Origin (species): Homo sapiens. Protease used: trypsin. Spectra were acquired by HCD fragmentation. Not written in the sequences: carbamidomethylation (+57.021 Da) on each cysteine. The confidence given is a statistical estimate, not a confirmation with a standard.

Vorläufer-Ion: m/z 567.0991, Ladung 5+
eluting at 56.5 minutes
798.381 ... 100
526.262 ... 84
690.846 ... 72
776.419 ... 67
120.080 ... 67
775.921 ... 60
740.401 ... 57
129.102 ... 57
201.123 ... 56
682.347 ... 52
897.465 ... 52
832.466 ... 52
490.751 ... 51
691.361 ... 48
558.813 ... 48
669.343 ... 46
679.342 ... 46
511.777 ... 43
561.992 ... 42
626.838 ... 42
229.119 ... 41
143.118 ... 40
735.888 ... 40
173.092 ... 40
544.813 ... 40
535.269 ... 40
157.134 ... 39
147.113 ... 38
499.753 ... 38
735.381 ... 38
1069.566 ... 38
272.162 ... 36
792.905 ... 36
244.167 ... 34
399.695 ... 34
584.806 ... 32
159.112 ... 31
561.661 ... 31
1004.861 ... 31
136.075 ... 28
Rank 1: SVRPNDEVTAVLAVQTELKECM[Oxidation]VVK - strong, 90%
Molecular formula: C120H207N33O41S2; Precursor mass error: +0.8 ppm; From protein: Prolactin-inducible protein (PIP, P12273); Position in protein: 45-69; Taxon: Homo sapiens; Order taken from the database: S1-D6, V8-T9, L12-V14, Q15-E17, L18-V24
Labelled peaks:
m/z 129.102: y1-H2O
m/z 147.113: y1
m/z 159.112: a2
m/z 272.162: int VTA
m/z 399.695: b7²⁺
m/z 490.751: b9-H2O²⁺
m/z 499.753: b9²⁺
m/z 511.777: y8²⁺
m/z 526.262: b10-H2O²⁺
m/z 535.269: b10²⁺
m/z 584.806: b11²⁺
m/z 669.343: b6
m/z 690.846: y11²⁺
m/z 798.381: b7